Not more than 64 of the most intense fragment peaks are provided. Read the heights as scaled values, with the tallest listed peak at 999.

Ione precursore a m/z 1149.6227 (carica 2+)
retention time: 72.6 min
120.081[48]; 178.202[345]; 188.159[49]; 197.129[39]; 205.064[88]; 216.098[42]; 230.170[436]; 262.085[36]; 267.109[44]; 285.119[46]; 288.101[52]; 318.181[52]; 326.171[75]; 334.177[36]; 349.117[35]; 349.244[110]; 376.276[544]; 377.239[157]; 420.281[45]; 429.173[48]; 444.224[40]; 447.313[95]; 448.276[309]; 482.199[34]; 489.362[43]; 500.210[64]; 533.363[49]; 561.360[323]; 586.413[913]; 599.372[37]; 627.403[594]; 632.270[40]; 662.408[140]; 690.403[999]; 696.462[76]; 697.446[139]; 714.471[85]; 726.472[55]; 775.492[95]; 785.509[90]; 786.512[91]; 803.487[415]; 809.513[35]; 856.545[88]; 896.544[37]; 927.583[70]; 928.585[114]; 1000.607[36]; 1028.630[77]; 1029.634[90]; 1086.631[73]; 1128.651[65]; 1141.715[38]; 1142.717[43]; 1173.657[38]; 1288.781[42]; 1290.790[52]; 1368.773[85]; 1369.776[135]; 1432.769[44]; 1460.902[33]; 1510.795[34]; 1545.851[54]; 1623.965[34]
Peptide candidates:
1. M[+15.9949]GGSSGALYGLFLTAAAQPLK[+229.1629] (prob. 99%)
Mods: oxidation on M1 and a TMT 6/10/11-plex tag on K21
Error: +0.7 ppm
Share of listed intensity explained: 40%
Backbone bonds with an ion: 13 of 20
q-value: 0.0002
Taxon: Mus musculus
Observed mass: 2297.231 Da
Order not fixed by the main ion series: M1-G2, S5-L11
Annotation: y1 at 376.276 | y2 at 489.362 | y3 at 586.413 | y4 at 714.471 | y5 at 785.509 | y6 at 856.545 | y7 at 927.583 | y8 at 1028.630 | y9 at 1141.715 | y10 at 1288.781 | b2 at 205.064 | b3 at 262.085 | b4 at 349.117 | y4-H2O at 696.462 | y4-NH3 at 697.446 | b4-CH4SO at 285.119 | b6-CH4SO at 429.173 | b7-CH4SO at 500.210 | internal-SGA at 216.098 | internal-GLF at 318.181 | internal-LYG at 334.177 | F immonium at 120.081 | tag ion at 230.170 | y5 isotope at 786.512 | y8 isotope at 1029.634 | y9 isotope at 1142.717

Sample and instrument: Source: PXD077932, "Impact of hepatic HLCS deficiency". The biological material was derived from Mus musculus. Sample details: run type: fraction series; material: liver; genotype: Hlcs floxed; time: 24 h fasted; tmt mix: eGFP-injected control and iCre-injected Hlcs liver knockout; fraction: 11. The proteins underwent trypsin digestion. Acquired on Orbitrap Fusion Lumos with HCD.